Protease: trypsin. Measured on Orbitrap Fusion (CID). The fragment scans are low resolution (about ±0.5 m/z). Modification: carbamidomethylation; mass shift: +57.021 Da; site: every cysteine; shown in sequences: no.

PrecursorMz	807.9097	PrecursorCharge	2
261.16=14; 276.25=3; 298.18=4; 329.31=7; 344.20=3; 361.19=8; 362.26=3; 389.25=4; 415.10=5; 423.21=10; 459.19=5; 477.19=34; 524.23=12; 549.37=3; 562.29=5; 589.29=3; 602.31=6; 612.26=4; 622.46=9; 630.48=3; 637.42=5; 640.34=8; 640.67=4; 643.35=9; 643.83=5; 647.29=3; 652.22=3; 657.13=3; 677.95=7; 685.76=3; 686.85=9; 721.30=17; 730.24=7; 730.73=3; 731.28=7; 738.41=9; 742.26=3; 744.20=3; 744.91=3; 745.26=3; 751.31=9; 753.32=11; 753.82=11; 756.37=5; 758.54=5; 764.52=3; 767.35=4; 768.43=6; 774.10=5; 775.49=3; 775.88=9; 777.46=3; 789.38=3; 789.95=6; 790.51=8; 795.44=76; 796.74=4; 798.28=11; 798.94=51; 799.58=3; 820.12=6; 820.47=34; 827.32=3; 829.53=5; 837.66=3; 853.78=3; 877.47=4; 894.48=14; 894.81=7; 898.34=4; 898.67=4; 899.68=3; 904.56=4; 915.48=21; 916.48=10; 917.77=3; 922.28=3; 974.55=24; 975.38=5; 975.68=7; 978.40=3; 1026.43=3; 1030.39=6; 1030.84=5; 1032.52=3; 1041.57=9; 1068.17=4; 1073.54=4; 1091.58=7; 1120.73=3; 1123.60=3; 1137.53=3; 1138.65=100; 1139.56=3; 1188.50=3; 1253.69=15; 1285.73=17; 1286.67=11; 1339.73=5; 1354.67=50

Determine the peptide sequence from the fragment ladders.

With a charge of 2+, the precursor at m/z 807.9097 amounts to 1613.805 Da as a neutral molecule.

Reading the y ions from the C-terminus, with water plus a proton (19.018) as the start:
y2 276.25: +257.23 = a mass that would fit A + W, or C(+57.02) + P, or E + K/Q, or R + T
y3 423.21: +146.96 = F
y4 524.23: +101.02 = T
y5 637.42: +113.19 = L/I
y6 738.41: +100.99 = T
y7 795.44: +57.03 = G
y8 894.48: +99.04 = V
y9 1041.57: +147.09 = F
y10 1138.65: +97.08 = P
y11 1253.69: +115.04 = D
y12 1354.67: +100.98 = T
The last y ion falls 260.14 short of MH+, which corresponds to a mass that would fit E + M, or F + L/I, or L/I + M(+15.99), or P + Y

b series, read from the N-terminus, starting from a proton (1.007):
b2 261.16: +260.15 = a mass that would fit E + M, or F + L/I, or L/I + M(+15.99), or P + Y
b4 477.19: +216.03 = a mass that would fit D + T, or E + S
b6 721.30: +244.11 = a mass that would fit D + E, or F + P, or L/I + M, or M(+15.99) + P
b7 820.47: +99.17 = V
b9 978.40: +157.93 = a mass that would fit A + S, or G + T
b10 1091.58: +113.18 = L/I
b12 1339.73: +248.15 = a mass that would fit F + T, or M(+15.99) + T
Going from the last b ion to the whole peptide (MH+ minus water): 257.07 = a mass that would fit A + W, or C(+57.02) + P, or E + K/Q, or R + T

Reading, N- to C-terminus: [260.15]TDPFVGTLTF[257.23] (unresolved stretches are given as masses). Any L could be I.

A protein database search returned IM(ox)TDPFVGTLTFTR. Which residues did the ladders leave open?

The gap of 260.15 is IM(ox), calculated 260.119.
The gap of 257.23 is TR, calculated 257.149.
Its calculated mass is 1613.812 Da, and the precursor gives 1613.805.

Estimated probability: 99%
Identified fragments: 261.16 b2, 276.25 y2, 344.20 b3-H2O, 423.21 y3, 459.19 b4-H2O, 477.19 b4, 524.23 y4, 637.42 y5, 721.30 b6, 738.41 y6, 751.31 y13++, 777.46 y7-H2O, 795.44 y7, 798.94 prec-H2O++, 820.47 b7, 894.48 y8, 978.40 b9, 1041.57 y9, 1073.54 b10-H2O, 1091.58 b10, 1138.65 y10, 1139.56 y10 13C, 1253.69 y11, 1339.73 b12, 1354.67 y12